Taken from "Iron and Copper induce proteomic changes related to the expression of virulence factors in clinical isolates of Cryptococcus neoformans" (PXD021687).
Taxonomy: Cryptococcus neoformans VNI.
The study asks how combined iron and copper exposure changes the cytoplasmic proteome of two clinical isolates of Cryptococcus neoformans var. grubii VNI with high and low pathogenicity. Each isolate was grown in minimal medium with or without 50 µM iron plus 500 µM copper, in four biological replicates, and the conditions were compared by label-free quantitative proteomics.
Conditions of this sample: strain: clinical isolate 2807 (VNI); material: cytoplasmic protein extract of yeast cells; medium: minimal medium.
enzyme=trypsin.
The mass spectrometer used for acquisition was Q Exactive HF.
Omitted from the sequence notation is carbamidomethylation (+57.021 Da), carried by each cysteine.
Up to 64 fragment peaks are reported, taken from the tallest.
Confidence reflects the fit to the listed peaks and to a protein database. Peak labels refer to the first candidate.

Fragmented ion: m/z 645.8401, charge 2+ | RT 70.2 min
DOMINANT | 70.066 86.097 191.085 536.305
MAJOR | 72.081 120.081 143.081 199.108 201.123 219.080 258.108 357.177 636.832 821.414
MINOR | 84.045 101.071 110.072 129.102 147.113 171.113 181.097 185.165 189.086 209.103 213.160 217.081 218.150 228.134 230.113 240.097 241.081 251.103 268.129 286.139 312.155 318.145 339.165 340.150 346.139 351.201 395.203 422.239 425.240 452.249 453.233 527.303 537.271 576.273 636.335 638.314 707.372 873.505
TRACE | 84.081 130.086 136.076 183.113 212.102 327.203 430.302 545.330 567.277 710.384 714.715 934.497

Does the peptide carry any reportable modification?
No, nothing to report.

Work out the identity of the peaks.
147.113 (y1) | 351.201 (y3) | 422.239 (y4) | 537.271 (y5) | 636.335 (y6) | 707.372 (y7) | 821.414 (y8) | 934.497 (y9) | 258.108 (b2) | 357.177 (b3) | 129.102 (y1-H2O) | 130.086 (y1-NH3) | 240.097 (b2-H2O) | 241.081 (b2-NH3) | 339.165 (b3-H2O) | 340.150 (b3-NH3) | 452.249 (b4-H2O) | 453.233 (b4-NH3) | 567.277 (b5-NH3) | 638.314 (b6-NH3) | 101.071 (a1) | 230.113 (a2) | 636.832 (prec-H2O++) | 171.113 (int(AV)) | 185.165 (int(VI-CO)) | 213.160 (int(VI)) | 228.134 (int(IN)) | 286.139 (int(AVD)) | 327.203 (int(VIN)) | 72.081 (imm(V)) | 84.045 (imm(E-H2O)) | 84.081 (imm(K-NH3)) | 86.097 (imm(L/I)) | 120.081 (imm(F))

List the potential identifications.
QEVINAVDAGFK (0.99)

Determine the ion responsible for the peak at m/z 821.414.
m/z 821.414 is due to y8, that is, the last 8 residues (NAVDAGFK), charge 1+.

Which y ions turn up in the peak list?
y1, y3, y4, y5, y6, y7, y8 and y9.